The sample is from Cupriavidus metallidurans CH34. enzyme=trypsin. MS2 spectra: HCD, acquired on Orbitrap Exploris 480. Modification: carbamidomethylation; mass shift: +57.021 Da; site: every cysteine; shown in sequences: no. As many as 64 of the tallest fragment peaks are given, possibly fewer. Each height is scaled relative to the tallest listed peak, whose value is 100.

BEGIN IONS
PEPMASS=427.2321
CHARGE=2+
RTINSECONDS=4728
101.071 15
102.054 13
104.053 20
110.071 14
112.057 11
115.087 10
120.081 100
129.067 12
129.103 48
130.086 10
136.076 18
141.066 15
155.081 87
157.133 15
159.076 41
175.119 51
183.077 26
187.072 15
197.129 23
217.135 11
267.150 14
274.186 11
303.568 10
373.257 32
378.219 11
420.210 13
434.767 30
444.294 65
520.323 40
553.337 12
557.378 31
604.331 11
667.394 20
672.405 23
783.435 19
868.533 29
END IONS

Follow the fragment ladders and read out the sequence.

Neutral precursor mass: 852.450 Da, from m/z 427.2321 at charge 2+.

y ladder as read from the C-terminus, with water plus a proton (19.018) as the base:
y1 175.119: +156.101 = R
y2 274.186: +99.067 = V
y3 373.257: +99.071 = V
y4 520.323: +147.066 = F
y5 667.394: +147.071 = F
MH+ - last y ion: 186.06 = a gap that may be W, or A + D, or E + G (this step gives no order)

These steps get as far as [gap 186.06]FFVVR, leaving the gaps open.

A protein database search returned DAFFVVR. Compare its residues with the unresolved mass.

Gap 186.06 -> DA (186.064)
Its calculated mass is 852.449 Da, and the precursor gives 852.450.

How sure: high
Ions assigned: y1 = 175.119, y2 = 274.186, y3 = 373.257, y4 = 520.323, y5 = 667.394, b2 = 187.072, a2 = 159.076, imm. F = 120.081